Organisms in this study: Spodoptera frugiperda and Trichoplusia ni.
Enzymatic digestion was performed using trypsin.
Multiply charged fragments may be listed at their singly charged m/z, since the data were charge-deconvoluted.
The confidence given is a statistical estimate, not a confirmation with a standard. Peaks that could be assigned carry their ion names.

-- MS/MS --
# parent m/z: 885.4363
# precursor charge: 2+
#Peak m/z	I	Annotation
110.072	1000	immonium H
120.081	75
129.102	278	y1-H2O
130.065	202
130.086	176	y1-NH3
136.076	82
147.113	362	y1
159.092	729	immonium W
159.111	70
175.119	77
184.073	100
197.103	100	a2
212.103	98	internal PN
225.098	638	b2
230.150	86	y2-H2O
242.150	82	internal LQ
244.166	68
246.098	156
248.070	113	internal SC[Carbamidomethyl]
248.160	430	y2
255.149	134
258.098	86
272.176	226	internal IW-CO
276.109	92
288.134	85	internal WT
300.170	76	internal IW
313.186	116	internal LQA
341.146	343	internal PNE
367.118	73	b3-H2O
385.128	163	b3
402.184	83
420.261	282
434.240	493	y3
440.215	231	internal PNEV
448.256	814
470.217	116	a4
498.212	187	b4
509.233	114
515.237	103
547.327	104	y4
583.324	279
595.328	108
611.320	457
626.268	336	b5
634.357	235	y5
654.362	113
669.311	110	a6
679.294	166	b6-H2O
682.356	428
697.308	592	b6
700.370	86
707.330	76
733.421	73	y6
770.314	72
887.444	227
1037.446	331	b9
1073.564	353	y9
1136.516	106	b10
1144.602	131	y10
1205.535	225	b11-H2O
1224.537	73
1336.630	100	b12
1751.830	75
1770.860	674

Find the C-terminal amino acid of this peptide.
K, lysine.

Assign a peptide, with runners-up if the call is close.
HSC[Carbamidomethyl]LQAPNEVSIWTK [secure]

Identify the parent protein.
Glutathione S-transferase C-terminal domain-containing protein homolog (LOC118271697, A0A9R0EVH2, Spodoptera frugiperda), residues 137 to 151 (shared; other genes: 2).

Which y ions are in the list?
y1, y2, y3, y4, y5, y6, y9 and y10.

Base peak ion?
That's immonium H at m/z 110.072, in other words the immonium ion of histidine.